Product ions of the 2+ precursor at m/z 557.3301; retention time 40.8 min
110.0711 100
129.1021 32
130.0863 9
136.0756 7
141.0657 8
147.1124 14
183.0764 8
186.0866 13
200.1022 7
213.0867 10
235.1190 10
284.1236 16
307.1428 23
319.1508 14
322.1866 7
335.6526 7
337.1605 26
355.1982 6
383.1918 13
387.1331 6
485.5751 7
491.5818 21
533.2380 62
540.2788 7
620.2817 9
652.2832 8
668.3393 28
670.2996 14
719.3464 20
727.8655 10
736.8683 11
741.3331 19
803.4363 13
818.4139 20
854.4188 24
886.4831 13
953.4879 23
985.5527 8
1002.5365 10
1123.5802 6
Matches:
1. KVEEPVSVVK - very likely, 90%
Mods: none
Molecular formula: C50H88N12O16
Calculated monoisotopic mass: 1112.6441 Da
Precursor mass error: +1.4 ppm
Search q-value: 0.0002
Source protein: Translation initiation factor IF-2 (infB, A0A414LE35)
Position in protein: 131-140
Observed mass: 1112.646 Da
Order not fixed by the main ion series: E3-V9
What each peak is:
129.10  y1-H2O
147.11  y1
886.48  y8
130.09  y1-NH3
985.55  y9

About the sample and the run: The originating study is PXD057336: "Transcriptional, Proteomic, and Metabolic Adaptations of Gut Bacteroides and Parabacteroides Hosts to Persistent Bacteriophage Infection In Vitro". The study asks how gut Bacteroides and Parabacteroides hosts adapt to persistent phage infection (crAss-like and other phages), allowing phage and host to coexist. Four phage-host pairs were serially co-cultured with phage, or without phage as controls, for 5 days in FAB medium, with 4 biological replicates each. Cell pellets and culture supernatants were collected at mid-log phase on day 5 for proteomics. The digesting enzyme was trypsin. The fragmentation method was HCD, and the measurements were made on Orbitrap Exploris 480.